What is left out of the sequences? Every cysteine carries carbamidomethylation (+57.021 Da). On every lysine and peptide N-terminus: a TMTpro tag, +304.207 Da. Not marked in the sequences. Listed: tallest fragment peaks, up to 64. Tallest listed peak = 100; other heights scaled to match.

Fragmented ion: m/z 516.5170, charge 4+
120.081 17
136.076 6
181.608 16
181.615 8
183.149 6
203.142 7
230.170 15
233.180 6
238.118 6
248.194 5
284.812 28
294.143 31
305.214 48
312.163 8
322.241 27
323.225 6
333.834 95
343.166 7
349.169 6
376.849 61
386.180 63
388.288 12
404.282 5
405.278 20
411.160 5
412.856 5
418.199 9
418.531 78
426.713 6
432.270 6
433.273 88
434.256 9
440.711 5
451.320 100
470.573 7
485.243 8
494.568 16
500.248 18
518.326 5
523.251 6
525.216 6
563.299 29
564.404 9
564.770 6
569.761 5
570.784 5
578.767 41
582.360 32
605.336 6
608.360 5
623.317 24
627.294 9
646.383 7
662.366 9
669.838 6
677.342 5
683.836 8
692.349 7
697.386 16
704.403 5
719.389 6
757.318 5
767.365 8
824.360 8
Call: QPPSQFEPLDMK with a calcium ion in place of two protons (+37.947 Da); the site is not settled
Match confidence: tentative, 40%
Peak identities:
120.081 17 F immonium
136.076 6 ?
181.608 16 ?
181.615 8 ?
183.149 6 ?
203.142 7 ?
230.170 15 ?
233.180 6 ?
238.118 6 ?
248.194 5 ?
284.812 28 ?
294.143 31 ?
305.214 48 tag ion
312.163 8 ?
322.241 27 ?
323.225 6 ?
333.834 95 ?
343.166 7 ?
349.169 6 ?
376.849 61 ?
386.180 63 ?
388.288 12 ?
404.282 5 ?
405.278 20 a1
411.160 5 ?
412.856 5 ?
418.199 9 ?
418.531 78 ?
426.713 6 ?
432.270 6 ?
433.273 88 b1
434.256 9 ?
440.711 5 ?
451.320 100 y1
470.573 7 ?
485.243 8 ?
494.568 16 ?
500.248 18 ?
518.326 5 ?
523.251 6 ?
525.216 6 ?
563.299 29 ?
564.404 9 ?
564.770 6 ?
569.761 5 ?
570.784 5 ?
578.767 41 ?
582.360 32 y2
605.336 6 ?
608.360 5 ?
623.317 24 ?
627.294 9 ?
646.383 7 ?
662.366 9 ?
669.838 6 ?
677.342 5 ?
683.836 8 ?
692.349 7 ?
697.386 16 y3
704.403 5 ?
719.389 6 ?
757.318 5 ?
767.365 8 y10²⁺
824.360 8 ?

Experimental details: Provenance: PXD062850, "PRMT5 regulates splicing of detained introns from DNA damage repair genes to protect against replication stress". Organism: Homo sapiens. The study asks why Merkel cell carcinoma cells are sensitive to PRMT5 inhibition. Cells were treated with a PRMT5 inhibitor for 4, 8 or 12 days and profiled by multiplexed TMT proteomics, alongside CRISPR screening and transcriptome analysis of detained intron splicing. Protease: trypsin. Tandem mass spectra were obtained on Orbitrap Eclipse by means of HCD fragmentation.